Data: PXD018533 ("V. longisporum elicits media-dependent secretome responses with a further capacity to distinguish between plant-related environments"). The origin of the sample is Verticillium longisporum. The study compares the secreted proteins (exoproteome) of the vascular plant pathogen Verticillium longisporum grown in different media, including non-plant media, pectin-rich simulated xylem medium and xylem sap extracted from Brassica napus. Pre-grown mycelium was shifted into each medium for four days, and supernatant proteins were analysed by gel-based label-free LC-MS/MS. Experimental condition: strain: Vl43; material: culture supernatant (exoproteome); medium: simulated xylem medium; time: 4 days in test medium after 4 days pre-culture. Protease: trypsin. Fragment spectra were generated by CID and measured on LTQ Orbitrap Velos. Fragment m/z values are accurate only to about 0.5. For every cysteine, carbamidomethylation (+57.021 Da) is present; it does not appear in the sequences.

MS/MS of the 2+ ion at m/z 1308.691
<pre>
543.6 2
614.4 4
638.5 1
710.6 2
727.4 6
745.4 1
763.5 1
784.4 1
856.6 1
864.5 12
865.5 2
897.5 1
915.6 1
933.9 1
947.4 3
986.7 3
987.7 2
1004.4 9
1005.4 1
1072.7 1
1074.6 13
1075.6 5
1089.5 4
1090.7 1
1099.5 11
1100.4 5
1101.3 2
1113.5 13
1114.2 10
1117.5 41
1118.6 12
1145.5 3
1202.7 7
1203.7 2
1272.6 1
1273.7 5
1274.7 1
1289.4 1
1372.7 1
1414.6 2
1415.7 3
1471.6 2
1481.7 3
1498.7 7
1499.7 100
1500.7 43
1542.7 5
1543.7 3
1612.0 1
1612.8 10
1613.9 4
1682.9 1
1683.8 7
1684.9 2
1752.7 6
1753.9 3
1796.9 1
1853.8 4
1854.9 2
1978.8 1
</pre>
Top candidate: GYGIPFQGLAIPQ[Deamidated]AGAPLPELFSGSK
Conf.: high
Mods: deamidation on Q13; Molecular formula: C123H186N28O35; Calculated monoisotopic mass: 2615.3635 Da; Bonds covered: 10 of 25
Fragment annotation:
<pre>
543.6 2 = n/a
614.4 4 = n/a
638.5 1 = n/a
710.6 2 = n/a
727.4 6 = n/a
745.4 1 = n/a
763.5 1 = n/a
784.4 1 = n/a
856.6 1 = n/a
864.5 12 = y8
865.5 2 = y8 isotope
897.5 1 = n/a
915.6 1 = n/a
933.9 1 = n/a
947.4 3 = n/a
986.7 3 = b10-H2O
987.7 2 = b10-H2O isotope
1004.4 9 = b10
1005.4 1 = b10 isotope
1072.7 1 = n/a
1074.6 13 = y10
1075.6 5 = y10 isotope
1089.5 4 = a11
1090.7 1 = n/a
1099.5 11 = b11-H2O
1100.4 5 = n/a
1101.3 2 = n/a
1113.5 13 = y22++
1114.2 10 = n/a
1117.5 41 = b11
1118.6 12 = b11 isotope
1145.5 3 = y11
1202.7 7 = y12
1203.7 2 = y12 isotope
1272.6 1 = n/a
1273.7 5 = y13
1274.7 1 = y13 isotope
1289.4 1 = n/a
1372.7 1 = n/a
1414.6 2 = b14
1415.7 3 = n/a
1471.6 2 = b15
1481.7 3 = y15-H2O
1498.7 7 = n/a
1499.7 100 = y15
1500.7 43 = y15 isotope
1542.7 5 = b16
1543.7 3 = b16 isotope
1612.0 1 = n/a
1612.8 10 = y16
1613.9 4 = y16 isotope
1682.9 1 = n/a
1683.8 7 = y17
1684.9 2 = y17 isotope
1752.7 6 = b18
1753.9 3 = b18 isotope
1796.9 1 = n/a
1853.8 4 = y19
1854.9 2 = y19 isotope
1978.8 1 = n/a
</pre>